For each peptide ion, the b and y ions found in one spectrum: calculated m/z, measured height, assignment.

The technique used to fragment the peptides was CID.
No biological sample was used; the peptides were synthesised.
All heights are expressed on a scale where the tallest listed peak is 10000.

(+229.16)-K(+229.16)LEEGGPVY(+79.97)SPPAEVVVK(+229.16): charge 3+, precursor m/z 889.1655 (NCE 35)
294.218 : 200 = b1++ / 337.244 : 100 = y4++ / 350.760 : 300 = b2++ / 376.276 : 2700 = y1+ / 415.281 : 1100 = b3++ / 475.344 : 2200 = y2+ /
479.802 : 1400 = b4++ / 485.810 : 300 = y7++ / 508.313 : 1000 = b5++ / 534.337 : 7402 = y8++ / 536.824 : 2200 = b6++ / 574.413 : 4500 = y3+ /
577.853 : 200 = y9++ / 585.350 : 800 = b7++ / 587.428 : 600 = b1+ / 634.884 : 4199 = b8++ / 673.481 : 3201 = y4+ / 700.512 : 300 = b2+ /
748.902 : 400 = y11++ / 756.399 : 8599 = b9++ / 797.428 : 1500 = y12++ / 799.915 : 7100 = b10++ / 802.524 : 1899 = y5+ / 825.939 : 1100 = y13++ /
829.555 : 900 = b3+ / 848.442 : 3401 = b11++ / 854.450 : 500 = y14++ / 873.561 : 1200 = y6+ / 918.971 : 700 = y15++ / 932.487 : 1500 = b13++ /
958.597 : 1400 = b4+ / 970.613 : 4800 = y7+ / 983.492 : 300 = y16++ / 997.008 : 4700 = b14++ / 1015.619 : 1000 = b5+ / 1040.034 : 200 = y17++ /
1046.542 : 4099 = b15++ / 1067.666 : 10000 = y8+ / 1072.640 : 2700 = b6+ / 1096.076 : 3301 = b16++ / 1145.610 : 900 = b17++ / 1154.698 : 4099 = y9+ /
1268.761 : 600 = b8+ / 1397.728 : 1000 = y10+ / 1496.796 : 100 = y11+ / 1511.791 : 600 = b9+ / 1593.849 : 400 = y12+ / 1598.823 : 2000 = b10+ /
1707.892 : 400 = y14+

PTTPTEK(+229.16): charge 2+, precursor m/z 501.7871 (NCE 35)
199.108 : 600 = b2+ / 300.155 : 1300 = b3+ / 352.213 : 2400 = y4++ / 376.276 : 1400 = y1+ / 402.737 : 3401 = y5++ / 453.261 : 100 = y6++ /
505.318 : 200 = y2+ / 606.366 : 600 = y3+ / 627.298 : 300 = b6+ / 703.419 : 10000 = y4+ / 804.466 : 2000 = y5+ / 905.514 : 200 = y6+

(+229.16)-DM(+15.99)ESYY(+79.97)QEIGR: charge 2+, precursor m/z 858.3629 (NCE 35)
345.197 : 10000 = b1+ / 474.267 : 900 = y4+ / 492.233 : 900 = b2+ / 548.229 : 300 = y8++ / 602.326 : 1000 = y5+ / 612.750 : 100 = y9++ /
621.275 : 3401 = b3+ / 708.307 : 900 = b4+ / 845.355 : 900 = y6+ / 871.370 : 1600 = b5+ / 1008.419 : 1899 = y7+ / 1095.451 : 7300 = y8+ /
1114.400 : 1300 = b6+ / 1224.493 : 1200 = y9+ / 1242.459 : 800 = b7+ / 1371.529 : 5698 = y10+ / 1484.585 : 1700 = b9+ / 1541.607 : 1100 = b10+

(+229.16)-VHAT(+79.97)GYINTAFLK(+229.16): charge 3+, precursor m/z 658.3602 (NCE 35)
329.239 : 200 = b1+ / 359.678 : 200 = b4++ / 376.276 : 5000 = y1+ / 388.189 : 100 = b5++ / 461.782 : 200 = y6++ / 466.298 : 300 = b2+ /
469.720 : 3000 = b6++ / 489.360 : 5498 = y2+ / 518.324 : 200 = y7++ / 526.262 : 1899 = b7++ / 537.335 : 300 = b3+ / 583.284 : 3999 = b8++ /
599.855 : 200 = y8++ / 628.366 : 300 = y9++ / 633.808 : 2000 = b9++ / 636.428 : 10000 = y3+ / 669.326 : 2500 = b10++ / 707.465 : 2600 = y4+ /
718.349 : 200 = b4+ / 742.860 : 7500 = b11++ / 754.392 : 100 = y11++ / 775.370 : 100 = b5+ / 799.402 : 3899 = b12++ / 808.513 : 1200 = y5+ /
922.556 : 1801 = y6+ / 938.433 : 1500 = b6+ / 1035.640 : 300 = y7+ / 1051.517 : 1200 = b7+ / 1165.560 : 100 = b8+

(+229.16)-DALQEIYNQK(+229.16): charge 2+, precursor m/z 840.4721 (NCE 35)
345.197 : 5200 = b1+ / 376.276 : 2600 = y1+ / 416.234 : 4500 = b2+ / 504.334 : 2100 = y2+ / 529.318 : 4900 = b3+ / 618.377 : 4500 = y3+ /
657.377 : 7002 = b4+ / 781.441 : 9502 = y4+ / 786.419 : 10000 = b5+ / 894.525 : 6401 = y5+ / 899.504 : 7002 = b6+ / 1023.567 : 5400 = y6+ /
1062.567 : 3401 = b7+ / 1151.626 : 4700 = y7+ / 1176.610 : 2100 = b8+ / 1264.710 : 2400 = y8+ / 1304.668 : 1700 = b9+ / 1335.747 : 3301 = y9+

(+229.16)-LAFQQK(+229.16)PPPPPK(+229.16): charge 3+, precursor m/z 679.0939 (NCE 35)
285.694 : 400 = y3++ / 334.221 : 900 = y4++ / 343.254 : 300 = b1+ / 376.276 : 600 = y1+ / 382.747 : 500 = y5++ / 414.291 : 300 = b2+ /
431.273 : 1300 = y6++ / 473.328 : 1200 = y2+ / 561.360 : 300 = b3+ / 570.381 : 1100 = y3+ / 587.871 : 10000 = b6++ / 609.902 : 400 = y7++ /
636.397 : 1600 = b7++ / 667.434 : 3101 = y4+ / 689.418 : 300 = b4+ / 733.450 : 100 = b9++ / 737.961 : 200 = y9++ / 764.487 : 1300 = y5+ /
811.495 : 400 = y10++ / 817.477 : 500 = b5+ / 847.014 : 800 = y11++ / 861.540 : 2200 = y6+ / 1174.735 : 1100 = b6+

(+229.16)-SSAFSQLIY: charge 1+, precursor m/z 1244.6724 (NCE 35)
404.234 : 200 = b2+ / 475.271 : 400 = b3+ / 622.340 : 900 = b4+ / 709.372 : 800 = b5+ / 837.430 : 3601 = b6+ / 950.514 : 8101 = b7+ /
1063.599 : 10000 = b8+

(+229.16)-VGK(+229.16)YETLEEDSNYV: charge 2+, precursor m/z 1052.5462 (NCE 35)
329.239 : 100 = b1+ / 625.381 : 800 = b7++ / 689.903 : 1700 = b8++ / 743.518 : 400 = b3+ / 754.424 : 2000 = b9++ / 811.938 : 10000 = b10++ /
855.337 : 1700 = y7+ / 906.581 : 300 = b4+ / 912.475 : 8101 = b12++ / 968.421 : 200 = y8+ / 994.007 : 7100 = b13++ / 1035.624 : 1400 = b5+ /
1136.672 : 400 = b6+ / 1249.756 : 400 = b7+ / 1378.798 : 500 = b8+ / 1507.841 : 200 = b9+ / 1622.868 : 200 = b10+ / 1775.854 : 200 = y13+

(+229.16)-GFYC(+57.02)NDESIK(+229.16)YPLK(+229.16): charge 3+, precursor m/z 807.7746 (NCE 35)
287.192 : 200 = b1+ / 375.242 : 200 = y4++ / 376.276 : 2600 = y1+ / 434.260 : 700 = b2+ / 489.360 : 400 = y2+ / 553.871 : 2000 = y5++ /
586.413 : 6201 = y3+ / 597.323 : 800 = b3+ / 610.413 : 700 = y6++ / 653.929 : 4099 = y7++ / 718.450 : 10000 = y8++ / 749.476 : 3501 = y4+ /
757.354 : 700 = b4+ / 775.963 : 1300 = y9++ / 832.985 : 700 = y10++ / 836.924 : 7100 = b10++ / 871.397 : 400 = b5+ / 913.000 : 700 = y11++ /
918.456 : 6602 = b11++ / 966.982 : 200 = b12++ / 986.424 : 5498 = b6+ / 994.532 : 1200 = y12++ / 1023.524 : 1801 = b13++ / 1068.066 : 900 = y13++ /
1106.734 : 900 = y5+ / 1115.467 : 1600 = b7+ / 1202.499 : 400 = b8+ / 1306.850 : 200 = y7+ / 1315.583 : 700 = b9+ / 1672.840 : 100 = b10+

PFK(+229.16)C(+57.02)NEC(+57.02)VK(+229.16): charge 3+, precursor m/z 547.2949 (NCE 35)
245.128 : 400 = b2+ / 301.697 : 1100 = b3++ / 318.191 : 500 = y3++ / 376.276 : 7900 = y1+ / 381.712 : 2500 = b4++ / 382.712 : 500 = y4++ /
438.734 : 2200 = b5++ / 439.734 : 1100 = y5++ / 475.344 : 6802 = y2+ / 503.255 : 7500 = b6++ / 519.749 : 1801 = y6++ / 583.270 : 2800 = b7++ /
602.386 : 2100 = b3+ / 632.804 : 1100 = b8++ / 635.375 : 10000 = y3+ / 698.378 : 2900 = y7++ / 762.417 : 500 = b4+ / 764.417 : 2700 = y4+ /
771.912 : 600 = y8++ / 876.460 : 300 = b5+ / 878.460 : 800 = y5+ / 1005.503 : 300 = b6+ / 1038.491 : 100 = y6+

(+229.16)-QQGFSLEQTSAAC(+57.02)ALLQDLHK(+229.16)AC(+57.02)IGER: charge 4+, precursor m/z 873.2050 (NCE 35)
353.171 : 100 = y6++ / 358.229 : 400 = b1+ / 361.183 : 100 = y3+ / 474.267 : 200 = y4+ / 486.287 : 700 = b2+ / 531.800 : 700 = y7++ /
543.309 : 800 = b3+ / 556.973 : 200 = y12+++ / 594.668 : 400 = y13+++ / 600.329 : 1600 = y8++ / 618.347 : 500 = y14+++ / 634.298 : 400 = y5+ /
656.872 : 2000 = y9++ / 671.691 : 900 = y15+++ / 690.377 : 2800 = b4+ / 695.370 : 1700 = y16+++ / 705.335 : 1300 = y6+ / 714.385 : 1400 = y10++ /
719.049 : 200 = y17+++ / 748.059 : 1400 = y18+++ / 777.409 : 2800 = b5+ / 778.414 : 3999 = y11++ / 781.742 : 1500 = y19+++ / 824.428 : 1700 = y20+++ /
834.956 : 3301 = y12++ / 890.493 : 3201 = b6+ / 891.498 : 4399 = y13++ / 905.137 : 300 = y22+++ / 927.017 : 4099 = y14++ / 929.162 : 2200 = b21+++ /
934.148 : 800 = y23+++ / 952.841 : 1000 = b22+++ / 983.170 : 300 = y24+++ / 1002.178 : 400 = y25+++ / 1007.032 : 9102 = y15++ / 1019.536 : 3501 = b7+ /
1042.551 : 10000 = y16++ / 1043.879 : 4099 = b24+++ / 1044.864 : 600 = y26+++ / 1062.593 : 300 = y7+ / 1078.069 : 6802 = y17++ / 1105.900 : 1000 = b26+++ /
1121.585 : 8501 = y18++ / 1147.594 : 1300 = b8+ / 1172.109 : 5698 = y19++ / 1199.652 : 200 = y8+ / 1214.610 : 500 = b20++ / 1236.138 : 2300 = y20++ /
1248.642 : 800 = b9+ / 1300.660 : 1100 = y21++ / 1312.736 : 300 = y9+ / 1335.674 : 300 = b10+ / 1357.202 : 100 = y22++ / 1406.711 : 400 = b11+ /
1427.763 : 100 = y10+ / 1477.748 : 400 = b12+

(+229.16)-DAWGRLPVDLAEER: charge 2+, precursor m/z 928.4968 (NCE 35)
304.162 : 800 = y2+ / 345.197 : 300 = b1+ / 416.234 : 200 = b2+ / 504.241 : 200 = y4+ / 599.333 : 200 = y10++ / 602.314 : 200 = b3+ /
617.325 : 6499 = y5+ / 620.338 : 1000 = b9++ / 659.335 : 100 = b4+ / 712.398 : 300 = b11++ / 720.883 : 200 = y12++ / 732.352 : 200 = y6+ /
756.402 : 10000 = y13++ / 776.920 : 400 = b12++ / 815.436 : 700 = b5+ / 841.441 : 1000 = b13++ / 1041.557 : 700 = y9+ / 1124.641 : 200 = b8+ /
1239.668 : 6001 = b9+ / 1352.752 : 100 = b10+ / 1423.790 : 200 = b11+ / 1511.797 : 100 = y13+ / 1552.832 : 800 = b12+ / 1681.875 : 600 = b13+

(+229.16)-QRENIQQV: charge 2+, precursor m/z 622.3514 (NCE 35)
246.145 : 213 = y2+ / 358.229 : 319 = b1+ / 379.211 : 532 = b4++ / 435.753 : 425 = b5++ / 499.783 : 4148 = b6++ / 514.330 : 319 = b2+ /
563.812 : 10000 = b7++ / 601.330 : 319 = y5+ / 643.372 : 425 = b3+ / 757.415 : 425 = b4+ / 870.500 : 851 = b5+ / 886.474 : 425 = y7+ /
998.558 : 1702 = b6+